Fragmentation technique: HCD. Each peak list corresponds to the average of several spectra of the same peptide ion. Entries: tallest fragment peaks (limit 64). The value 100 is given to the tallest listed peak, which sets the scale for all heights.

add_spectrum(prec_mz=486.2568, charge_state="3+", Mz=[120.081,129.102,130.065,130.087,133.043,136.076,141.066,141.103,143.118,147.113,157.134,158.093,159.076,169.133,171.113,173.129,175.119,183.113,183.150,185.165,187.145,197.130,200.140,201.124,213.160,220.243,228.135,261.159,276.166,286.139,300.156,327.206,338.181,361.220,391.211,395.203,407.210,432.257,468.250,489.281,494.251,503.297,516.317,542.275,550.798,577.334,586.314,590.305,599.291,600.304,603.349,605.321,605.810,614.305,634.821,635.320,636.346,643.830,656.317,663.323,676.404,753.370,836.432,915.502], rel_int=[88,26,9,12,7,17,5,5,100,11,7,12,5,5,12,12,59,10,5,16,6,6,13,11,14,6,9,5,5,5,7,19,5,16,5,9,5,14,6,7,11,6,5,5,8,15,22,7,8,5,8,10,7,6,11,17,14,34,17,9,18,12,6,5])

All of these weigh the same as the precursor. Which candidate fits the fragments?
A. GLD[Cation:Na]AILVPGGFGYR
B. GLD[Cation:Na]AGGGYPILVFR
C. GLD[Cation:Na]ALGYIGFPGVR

Best fit: A

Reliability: near certain, 99%
Marked peaks:
- y1, 175.119
- y2, 338.181
- y3, 395.203
- y4, 542.275
- y5, 599.291
- y5^2, 300.156
- y6, 656.317
- y7, 753.370
- y12^2, 643.830
- b2, 171.113
- b6, 605.321
- b10, 915.502
- y1-NH3, 158.093
- y12-H2O^2, 634.821
- y12-NH3^2, 635.320
- a2, 143.118
- a6, 577.334
- internal VP-CO, 169.133
- internal LV-CO, 185.165
- internal VP, 197.130
- internal LV, 213.160
- immonium F, 120.081
- immonium Y, 136.076
- y5 13C, 600.304